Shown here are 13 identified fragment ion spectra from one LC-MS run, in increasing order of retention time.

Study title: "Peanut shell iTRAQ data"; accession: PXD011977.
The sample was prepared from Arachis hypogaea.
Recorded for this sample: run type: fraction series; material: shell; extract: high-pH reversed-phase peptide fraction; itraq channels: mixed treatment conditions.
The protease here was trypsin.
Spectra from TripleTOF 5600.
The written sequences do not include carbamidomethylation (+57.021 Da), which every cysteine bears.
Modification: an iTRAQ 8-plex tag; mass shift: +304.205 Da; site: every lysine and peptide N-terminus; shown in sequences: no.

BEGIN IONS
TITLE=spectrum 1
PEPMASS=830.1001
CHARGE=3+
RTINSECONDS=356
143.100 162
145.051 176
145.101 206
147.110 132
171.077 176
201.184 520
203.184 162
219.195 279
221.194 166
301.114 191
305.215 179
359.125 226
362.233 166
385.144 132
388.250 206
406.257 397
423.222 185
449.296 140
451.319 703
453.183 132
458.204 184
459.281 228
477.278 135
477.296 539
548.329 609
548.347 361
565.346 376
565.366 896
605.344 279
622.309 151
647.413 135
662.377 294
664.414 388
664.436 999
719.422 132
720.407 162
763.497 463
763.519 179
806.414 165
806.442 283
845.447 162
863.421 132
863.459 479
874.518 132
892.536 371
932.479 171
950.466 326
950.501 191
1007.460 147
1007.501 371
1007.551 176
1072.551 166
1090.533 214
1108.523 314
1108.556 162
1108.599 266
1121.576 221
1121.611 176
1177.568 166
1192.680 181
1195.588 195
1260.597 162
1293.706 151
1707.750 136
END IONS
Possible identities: {"TAAGGGSGSGTSTANDEVVNK": "almost certain, 99%"}
Molecular formula: C87[13C]14H170N30[15N]2O40
Explained intensity: 57%
Protein's organism: Arachis hypogaea
Ions assigned: 301.11 -> internal AND, 305.22 -> cleaved tag, 406.26 -> b1, 449.30 -> a2, 451.32 -> y1, 459.28 -> b2-18, 477.30 -> b2, 548.33 -> b3, 565.37 -> y2, 605.34 -> b4, 647.41 -> y3-17, 662.38 -> b5, 664.44 -> y3, 763.50 -> y4, 806.44 -> b7, 845.45 -> b8-18, 863.46 -> b8, 874.52 -> y5-18, 892.54 -> y5, 932.48 -> b9-18, 950.50 -> b9, 1007.50 -> b10, 1007.55 -> y6, 1090.53 -> b11-18, 1108.56 -> b11, 1121.61 -> y7, 1177.57 -> b12-18, 1195.59 -> b12, 1293.71 -> y9, 1707.75 -> b17-18

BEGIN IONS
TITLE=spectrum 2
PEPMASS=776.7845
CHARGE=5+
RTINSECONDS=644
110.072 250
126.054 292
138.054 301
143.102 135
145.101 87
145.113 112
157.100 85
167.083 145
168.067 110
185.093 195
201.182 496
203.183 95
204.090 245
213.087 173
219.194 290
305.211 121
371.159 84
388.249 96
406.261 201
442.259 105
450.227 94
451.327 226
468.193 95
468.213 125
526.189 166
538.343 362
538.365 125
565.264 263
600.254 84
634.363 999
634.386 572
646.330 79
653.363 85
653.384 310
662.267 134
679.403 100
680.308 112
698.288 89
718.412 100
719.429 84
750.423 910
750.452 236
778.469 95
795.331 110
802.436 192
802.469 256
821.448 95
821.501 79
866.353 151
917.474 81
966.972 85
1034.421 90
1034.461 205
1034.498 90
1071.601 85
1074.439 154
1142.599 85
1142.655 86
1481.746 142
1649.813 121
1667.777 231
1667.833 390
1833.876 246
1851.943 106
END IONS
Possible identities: {"TLDPAPATAHSDADPSVPPPSADNNNTTAPDSK": "highly likely, 90%"}
Molecular formula: C150[13C]14H259N45[15N]2O61
Explained intensity: 43%
Ions assigned: 110.07 -> H immonium, 305.21 -> cleaved tag, 371.16 -> internal ADPS, 406.26 -> b1, 451.33 -> y1, 468.21 -> internal PPSAD, 538.34 -> y2, 565.26 -> internal PPPSAD, 634.36 -> b3, 653.38 -> y3, 750.42 -> y4, 802.47 -> b5, 966.97 -> b17-18^2+, 1071.60 -> b8, 1142.66 -> b9, 1481.75 -> b12, 1649.81 -> b14-18, 1667.83 -> b14, 1833.88 -> b16-18

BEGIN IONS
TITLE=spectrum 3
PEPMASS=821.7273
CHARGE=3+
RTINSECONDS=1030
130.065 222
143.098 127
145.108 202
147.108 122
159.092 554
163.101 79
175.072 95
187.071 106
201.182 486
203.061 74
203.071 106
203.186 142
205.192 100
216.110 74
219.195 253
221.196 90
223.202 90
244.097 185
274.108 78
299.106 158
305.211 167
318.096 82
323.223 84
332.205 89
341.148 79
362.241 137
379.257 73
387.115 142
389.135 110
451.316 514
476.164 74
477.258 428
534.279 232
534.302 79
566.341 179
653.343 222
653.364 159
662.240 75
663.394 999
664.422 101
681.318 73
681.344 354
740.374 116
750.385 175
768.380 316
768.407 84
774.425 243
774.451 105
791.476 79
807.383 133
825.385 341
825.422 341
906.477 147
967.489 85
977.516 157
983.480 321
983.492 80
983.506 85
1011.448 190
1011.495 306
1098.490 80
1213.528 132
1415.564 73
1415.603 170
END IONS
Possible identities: {"GDGFSGWSDSDAADQPDK": "almost certain, 99%"}
Molecular formula: C91[13C]14H155N27[15N]2O39
Explained intensity: 48%
Ions assigned: 159.09 -> W immonium, 187.07 -> internal DA, 305.21 -> cleaved tag, 332.21 -> y3^2+, 451.32 -> y1, 477.26 -> b2, 534.28 -> b3, 566.34 -> y2, 663.39 -> y3, 681.34 -> b4, 768.38 -> b5, 774.43 -> y4-17, 807.38 -> b6-18, 906.48 -> y5, 977.52 -> y6, 983.48 -> a7, 1011.50 -> b7, 1213.53 -> b9, 1415.60 -> b11

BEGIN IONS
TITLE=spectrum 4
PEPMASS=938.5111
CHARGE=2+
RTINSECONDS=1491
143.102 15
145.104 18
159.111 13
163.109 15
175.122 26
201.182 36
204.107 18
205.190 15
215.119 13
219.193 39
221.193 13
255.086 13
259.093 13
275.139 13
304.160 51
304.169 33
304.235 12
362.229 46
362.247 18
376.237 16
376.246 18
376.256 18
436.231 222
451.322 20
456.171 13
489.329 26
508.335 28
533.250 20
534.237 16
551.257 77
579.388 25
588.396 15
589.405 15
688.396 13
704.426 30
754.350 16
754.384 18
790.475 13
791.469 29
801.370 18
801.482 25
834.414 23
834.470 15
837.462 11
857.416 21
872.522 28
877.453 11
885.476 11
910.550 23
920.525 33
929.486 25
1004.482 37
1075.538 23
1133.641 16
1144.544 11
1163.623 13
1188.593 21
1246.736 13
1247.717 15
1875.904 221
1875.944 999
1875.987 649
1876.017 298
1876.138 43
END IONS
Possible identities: {"GPQTLAFNLPNDER": "highly likely, 90%"}
Molecular formula: C75[13C]7H130N23[15N]O26
Explained intensity: 27%
Ions assigned: 175.12 -> y1, 304.16 -> y2, 362.23 -> b1, 688.40 -> b4, 801.48 -> b5, 857.42 -> y7, 872.52 -> b6, 929.49 -> p-18^2+, 1004.48 -> y8, 1075.54 -> y9, 1133.64 -> b8, 1188.59 -> y10, 1246.74 -> b9, 1875.99 -> p

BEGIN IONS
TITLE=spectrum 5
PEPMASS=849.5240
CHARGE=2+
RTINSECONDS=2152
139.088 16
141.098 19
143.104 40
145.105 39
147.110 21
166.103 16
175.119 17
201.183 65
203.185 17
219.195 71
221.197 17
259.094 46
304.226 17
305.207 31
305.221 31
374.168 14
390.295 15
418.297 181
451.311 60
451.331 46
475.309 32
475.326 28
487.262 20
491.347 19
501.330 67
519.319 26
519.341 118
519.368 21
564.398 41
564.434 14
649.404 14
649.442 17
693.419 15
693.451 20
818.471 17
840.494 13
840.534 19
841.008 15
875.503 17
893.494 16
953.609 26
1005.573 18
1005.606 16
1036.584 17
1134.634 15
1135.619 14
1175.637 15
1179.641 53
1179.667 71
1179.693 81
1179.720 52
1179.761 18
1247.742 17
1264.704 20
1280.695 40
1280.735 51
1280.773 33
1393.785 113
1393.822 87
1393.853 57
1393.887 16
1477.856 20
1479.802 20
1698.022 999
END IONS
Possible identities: {"LTPEFLELK": "almost certain, 99%"}
Molecular formula: C66[13C]14H132N16[15N]2O21
Explained intensity: 55%
Ions assigned: 374.17 -> internal PEF, 390.30 -> a1, 418.30 -> b1, 451.31 -> y1, 491.35 -> a2, 501.33 -> b2-18, 519.34 -> b2, 564.40 -> y2, 693.45 -> y3, 841.01 -> p-17^2+, 953.61 -> y5, 1005.61 -> b6, 1134.63 -> b7, 1179.69 -> y7, 1247.74 -> b8, 1280.74 -> y8, 1698.02 -> p

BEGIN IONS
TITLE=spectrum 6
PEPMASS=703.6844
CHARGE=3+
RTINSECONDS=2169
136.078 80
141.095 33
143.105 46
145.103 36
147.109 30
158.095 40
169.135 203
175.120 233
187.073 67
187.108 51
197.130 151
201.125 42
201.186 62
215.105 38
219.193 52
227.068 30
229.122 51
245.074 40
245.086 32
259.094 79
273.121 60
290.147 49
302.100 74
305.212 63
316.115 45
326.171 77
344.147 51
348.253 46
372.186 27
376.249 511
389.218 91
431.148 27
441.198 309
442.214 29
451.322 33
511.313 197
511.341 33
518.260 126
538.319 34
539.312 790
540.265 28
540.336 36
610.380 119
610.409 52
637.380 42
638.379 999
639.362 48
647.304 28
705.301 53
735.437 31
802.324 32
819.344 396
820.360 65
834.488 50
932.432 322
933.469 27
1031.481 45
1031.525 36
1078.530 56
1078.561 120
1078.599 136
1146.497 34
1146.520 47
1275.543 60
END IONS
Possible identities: {"AYVPVEDVLDGEEVDR": "almost certain, 99%"}
Molecular formula: C85[13C]7H145N22[15N]O33
Explained intensity: 83%
Ions assigned: 136.08 -> Y immonium, 158.10 -> y1-17, 169.14 -> internal VP-28, 175.12 -> y1, 187.07 -> internal GE, 187.11 -> internal DV-28, 197.13 -> internal VP, 215.11 -> internal DV, 227.07 -> internal ED-18, 245.07 -> internal ED, 259.09 -> internal EE, 273.12 -> y2-17, 290.15 -> y2, 302.10 -> internal DGE, 305.21 -> cleaved tag, 316.12 -> internal GEE, 326.17 -> internal PVE, 344.15 -> y6-17^2+, 348.25 -> a1, 372.19 -> y3-17, 376.25 -> b1, 389.22 -> y3, 441.20 -> internal PVED, 511.31 -> a2, 518.26 -> y4, 539.31 -> b2, 540.27 -> internal PVEDV, 610.38 -> a3, 638.38 -> b3, 647.30 -> y5, 735.44 -> b4, 802.32 -> y7-17, 819.34 -> y7, 834.49 -> b5, 932.43 -> y8, 1031.48 -> y9, 1078.56 -> b7, 1146.52 -> y10

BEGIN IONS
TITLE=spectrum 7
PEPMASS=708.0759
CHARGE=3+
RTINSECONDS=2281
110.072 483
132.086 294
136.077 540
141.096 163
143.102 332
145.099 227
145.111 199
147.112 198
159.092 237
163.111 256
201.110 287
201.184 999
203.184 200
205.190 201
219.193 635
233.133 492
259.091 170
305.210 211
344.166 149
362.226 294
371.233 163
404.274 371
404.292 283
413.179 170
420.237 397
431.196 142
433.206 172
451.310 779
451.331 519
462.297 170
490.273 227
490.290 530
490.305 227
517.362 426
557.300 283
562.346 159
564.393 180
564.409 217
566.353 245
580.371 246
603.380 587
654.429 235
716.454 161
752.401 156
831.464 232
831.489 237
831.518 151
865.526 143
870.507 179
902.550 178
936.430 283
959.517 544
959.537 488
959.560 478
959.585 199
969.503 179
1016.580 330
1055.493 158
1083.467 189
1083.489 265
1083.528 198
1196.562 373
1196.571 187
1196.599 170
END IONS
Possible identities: {"VLHSFQLQLWDK": "almost certain, 99%"}
Molecular formula: C86[13C]14H156N24[15N]2O24
Explained intensity: 22%
Ions assigned: 110.07 -> H immonium, 159.09 -> W immonium, 305.21 -> cleaved tag, 362.23 -> b4-18^2+, 371.23 -> b4^2+, 404.27 -> b1, 451.31 -> y1, 490.27 -> y9^3+, 517.36 -> b2, 566.35 -> y2, 654.43 -> b3, 870.51 -> b5-18, 1016.58 -> b6

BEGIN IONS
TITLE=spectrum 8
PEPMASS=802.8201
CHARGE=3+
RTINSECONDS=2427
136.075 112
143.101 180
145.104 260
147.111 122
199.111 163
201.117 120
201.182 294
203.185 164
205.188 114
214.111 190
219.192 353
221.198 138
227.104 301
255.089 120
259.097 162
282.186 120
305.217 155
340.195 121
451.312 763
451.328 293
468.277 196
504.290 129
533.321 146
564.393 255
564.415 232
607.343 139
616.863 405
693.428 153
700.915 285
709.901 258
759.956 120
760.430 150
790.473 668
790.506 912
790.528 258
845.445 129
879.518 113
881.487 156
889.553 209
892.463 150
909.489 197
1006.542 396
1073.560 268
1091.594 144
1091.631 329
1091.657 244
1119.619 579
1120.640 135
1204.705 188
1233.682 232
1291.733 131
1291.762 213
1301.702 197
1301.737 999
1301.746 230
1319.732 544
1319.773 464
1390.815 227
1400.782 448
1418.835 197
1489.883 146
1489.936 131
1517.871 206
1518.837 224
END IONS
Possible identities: {"YRPGMPILSVVVPEIK": "almost certain, 99%"}
Molecular formula: C98[13C]14H188N26[15N]2O27S
Explained intensity: 52%
Protein's organism: Arachis hypogaea
Ions assigned: 136.08 -> Y immonium, 451.31 -> y1, 468.28 -> b1, 564.39 -> y2, 607.34 -> b2-17, 616.86 -> b8^2+, 693.43 -> a3, 700.92 -> b10-18^2+, 709.90 -> b10^2+, 760.43 -> b4-18, 790.51 -> y4, 881.49 -> a5, 889.55 -> y5, 892.46 -> b5-17, 909.49 -> b5, 1006.54 -> b6, 1091.63 -> a7, 1119.62 -> b7, 1291.73 -> a9, 1301.74 -> b9-18, 1319.73 -> b9, 1390.82 -> a10, 1400.78 -> b10-18, 1418.84 -> b10, 1489.88 -> a11, 1517.87 -> b11

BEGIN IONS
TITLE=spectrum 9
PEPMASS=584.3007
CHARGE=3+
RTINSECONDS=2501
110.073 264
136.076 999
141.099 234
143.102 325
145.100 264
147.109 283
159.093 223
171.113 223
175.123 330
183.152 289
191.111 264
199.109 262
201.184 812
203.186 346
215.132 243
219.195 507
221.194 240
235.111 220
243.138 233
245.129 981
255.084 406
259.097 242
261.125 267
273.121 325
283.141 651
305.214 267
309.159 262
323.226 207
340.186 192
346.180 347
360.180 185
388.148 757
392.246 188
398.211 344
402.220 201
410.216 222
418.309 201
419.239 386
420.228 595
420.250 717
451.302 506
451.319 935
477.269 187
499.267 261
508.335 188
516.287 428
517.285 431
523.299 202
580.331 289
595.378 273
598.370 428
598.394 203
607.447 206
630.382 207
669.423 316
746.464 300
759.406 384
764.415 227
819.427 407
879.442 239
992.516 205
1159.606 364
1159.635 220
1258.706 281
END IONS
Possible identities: {"DPIEIDFTPPFR": "highly likely, 90%"}
Molecular formula: C75[13C]7H123N18[15N]O23
Explained intensity: 15%
Ions assigned: 305.21 -> cleaved tag, 392.25 -> a1, 402.22 -> y3-17, 419.24 -> y3, 499.27 -> y4-17, 516.29 -> y4, 517.29 -> b2, 630.38 -> b3, 759.41 -> b4, 764.42 -> y6, 879.44 -> y7, 992.52 -> y8

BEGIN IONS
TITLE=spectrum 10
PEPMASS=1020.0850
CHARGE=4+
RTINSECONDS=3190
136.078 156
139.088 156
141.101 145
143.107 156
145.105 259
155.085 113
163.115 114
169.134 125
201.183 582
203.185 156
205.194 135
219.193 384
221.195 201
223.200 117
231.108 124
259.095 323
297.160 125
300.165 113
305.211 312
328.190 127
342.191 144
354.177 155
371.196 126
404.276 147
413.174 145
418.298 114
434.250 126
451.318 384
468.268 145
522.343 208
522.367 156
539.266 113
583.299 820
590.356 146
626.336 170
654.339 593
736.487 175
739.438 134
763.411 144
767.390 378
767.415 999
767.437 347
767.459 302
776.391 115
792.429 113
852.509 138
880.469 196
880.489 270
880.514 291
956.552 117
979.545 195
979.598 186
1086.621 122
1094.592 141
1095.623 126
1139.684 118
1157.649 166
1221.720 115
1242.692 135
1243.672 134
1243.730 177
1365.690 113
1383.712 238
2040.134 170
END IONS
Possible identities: {"YDAIIVDSSDPVGPAQELVEKPFFDTIAK": "highly likely, 90%"}
Molecular formula: C166[13C]21H294N41[15N]3O56
Explained intensity: 37%
Ions assigned: 136.08 -> Y immonium, 305.21 -> cleaved tag, 354.18 -> internal GPAQ, 451.32 -> y1, 468.27 -> b1, 583.30 -> b2, 626.34 -> a3, 654.34 -> b3, 736.49 -> y4, 767.42 -> b4, 852.51 -> a5, 880.51 -> b5, 1094.59 -> b7, 1242.69 -> y8, 1365.69 -> b10-18, 1383.71 -> b10

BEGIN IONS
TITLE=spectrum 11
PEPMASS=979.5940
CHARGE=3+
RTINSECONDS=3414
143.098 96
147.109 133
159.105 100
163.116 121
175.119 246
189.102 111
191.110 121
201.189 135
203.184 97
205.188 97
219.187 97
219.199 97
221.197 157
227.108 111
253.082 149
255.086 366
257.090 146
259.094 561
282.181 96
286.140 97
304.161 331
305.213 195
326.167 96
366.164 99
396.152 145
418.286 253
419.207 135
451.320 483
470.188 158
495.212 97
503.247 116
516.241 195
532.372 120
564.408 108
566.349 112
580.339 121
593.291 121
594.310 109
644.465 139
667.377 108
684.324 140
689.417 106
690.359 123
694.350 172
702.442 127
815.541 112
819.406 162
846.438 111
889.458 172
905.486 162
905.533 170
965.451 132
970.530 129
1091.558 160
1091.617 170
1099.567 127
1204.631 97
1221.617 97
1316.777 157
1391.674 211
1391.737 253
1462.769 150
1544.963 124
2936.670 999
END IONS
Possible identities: {"LVNALVAAGKPYELIIFPDER": "highly likely, 90%"}
Molecular formula: C123[13C]14H222N32[15N]2O36
Explained intensity: 14%
Ions assigned: 175.12 -> y1, 304.16 -> y2, 305.21 -> cleaved tag, 516.24 -> y4, 702.44 -> b4, 815.54 -> b5, 1391.74 -> y11

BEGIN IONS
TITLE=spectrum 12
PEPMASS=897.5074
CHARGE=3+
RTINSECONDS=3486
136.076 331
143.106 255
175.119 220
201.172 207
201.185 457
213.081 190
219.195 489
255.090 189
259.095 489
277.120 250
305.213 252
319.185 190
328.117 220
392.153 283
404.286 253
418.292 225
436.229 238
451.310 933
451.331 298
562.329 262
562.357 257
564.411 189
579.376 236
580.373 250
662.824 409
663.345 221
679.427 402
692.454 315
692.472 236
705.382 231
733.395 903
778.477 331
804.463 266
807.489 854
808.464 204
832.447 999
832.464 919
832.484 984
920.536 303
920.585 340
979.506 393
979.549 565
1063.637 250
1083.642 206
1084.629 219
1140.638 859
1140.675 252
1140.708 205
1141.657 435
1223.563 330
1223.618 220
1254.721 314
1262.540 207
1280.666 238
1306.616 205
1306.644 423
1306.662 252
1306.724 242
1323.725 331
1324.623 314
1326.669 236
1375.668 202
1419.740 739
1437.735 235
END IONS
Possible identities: {"LEDAVFEDTIIGYIDLQK": "almost certain, 99%"}
Molecular formula: C109[13C]14H196N26[15N]2O38
Explained intensity: 37%
Protein's organism: Arachis hypogaea
Ions assigned: 136.08 -> Y immonium, 305.21 -> cleaved tag, 418.29 -> b1, 451.31 -> y1, 562.33 -> y7-17^2+, 562.36 -> y2-17, 579.38 -> y2, 692.45 -> y3, 733.40 -> b4, 807.49 -> y4, 832.46 -> b5, 920.59 -> y5, 979.55 -> b6, 1083.64 -> y6, 1140.68 -> y7, 1223.62 -> b8, 1306.64 -> b9-18, 1419.74 -> b10-18, 1437.74 -> b10

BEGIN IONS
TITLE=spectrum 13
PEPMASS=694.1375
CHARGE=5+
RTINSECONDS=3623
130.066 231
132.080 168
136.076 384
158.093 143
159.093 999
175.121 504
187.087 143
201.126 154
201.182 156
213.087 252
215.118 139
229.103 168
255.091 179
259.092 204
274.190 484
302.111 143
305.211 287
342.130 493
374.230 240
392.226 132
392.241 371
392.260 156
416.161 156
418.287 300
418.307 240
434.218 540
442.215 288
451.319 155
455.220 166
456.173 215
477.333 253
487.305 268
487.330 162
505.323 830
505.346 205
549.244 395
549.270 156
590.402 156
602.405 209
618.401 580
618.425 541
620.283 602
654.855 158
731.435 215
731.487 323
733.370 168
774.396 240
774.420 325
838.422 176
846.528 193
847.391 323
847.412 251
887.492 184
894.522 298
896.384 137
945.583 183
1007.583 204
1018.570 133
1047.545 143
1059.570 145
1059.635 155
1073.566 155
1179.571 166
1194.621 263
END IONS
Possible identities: {"SLLPMVNPDEIVFGGWDISNMNLADAMGR": "highly likely, 90%"}
Molecular formula: C145[13C]7H240N39[15N]O46S3
Explained intensity: 43%
Protein's organism: Arachis hypogaea
Ions assigned: 158.09 -> y1-17, 159.09 -> W immonium, 175.12 -> y1, 215.12 -> y2-17, 305.21 -> cleaved tag, 342.13 -> internal PDE, 392.24 -> b1, 434.22 -> y4, 442.22 -> internal PMVN, 456.17 -> internal NPDE, 477.33 -> a2, 505.32 -> b2, 549.24 -> y5, 618.40 -> b3, 620.28 -> y6, 733.37 -> y7, 847.41 -> y8, 945.58 -> b6, 1059.64 -> b7